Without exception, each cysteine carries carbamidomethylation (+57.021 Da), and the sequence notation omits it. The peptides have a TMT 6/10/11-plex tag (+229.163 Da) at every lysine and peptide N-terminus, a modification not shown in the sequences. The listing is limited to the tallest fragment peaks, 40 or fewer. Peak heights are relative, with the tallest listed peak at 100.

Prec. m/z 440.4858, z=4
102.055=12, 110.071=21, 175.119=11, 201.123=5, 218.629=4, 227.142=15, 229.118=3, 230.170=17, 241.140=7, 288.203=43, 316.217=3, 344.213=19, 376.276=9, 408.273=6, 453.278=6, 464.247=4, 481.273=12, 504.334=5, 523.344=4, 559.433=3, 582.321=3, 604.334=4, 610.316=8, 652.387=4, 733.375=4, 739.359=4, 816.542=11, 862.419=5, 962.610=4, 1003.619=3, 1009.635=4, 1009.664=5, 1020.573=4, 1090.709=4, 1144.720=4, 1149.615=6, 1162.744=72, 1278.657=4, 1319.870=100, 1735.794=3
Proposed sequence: NHEEEMKDLR
Estimated probability: 99%
Close rivals: none close
Elemental formula: C68[13C]8H125N19[15N]2O24S
Calculated monoisotopic mass: 1757.9136 Da
Precursor error: +0.3 ppm
Matched intensity: 41%
Bonds covered: 6 of 9
Taxon: Homo sapiens
Measured neutral mass: 1757.914 Da
Stretches of unproven order: E5-D8
Peak labels:
E immonium: 102.055
H immonium: 110.071
y1: 175.119
cleaved tag: 230.170
b2^2: 241.140
y2: 288.203
a1: 316.217
b1: 344.213
a2: 453.278
b2-17: 464.247
b2: 481.273
a3: 582.321
internal MKD: 604.334
b3: 610.316
internal EMKD: 733.375
b4: 739.359
y6: 1020.573
y7: 1149.615
y8: 1278.657

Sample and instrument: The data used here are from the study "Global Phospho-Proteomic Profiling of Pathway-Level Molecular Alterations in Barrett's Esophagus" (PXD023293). Organism: Homo sapiens. The sample: material: esophageal biopsy; multiplexed: Barrett's esophagus, paired adjacent normal and non-Barrett's control biopsies. Proteins were subjected to digestion with trypsin. Acquisition was done on Q Exactive HF-X. Where isotope peaks gave a fragment's charge, it was converted to its singly charged m/z.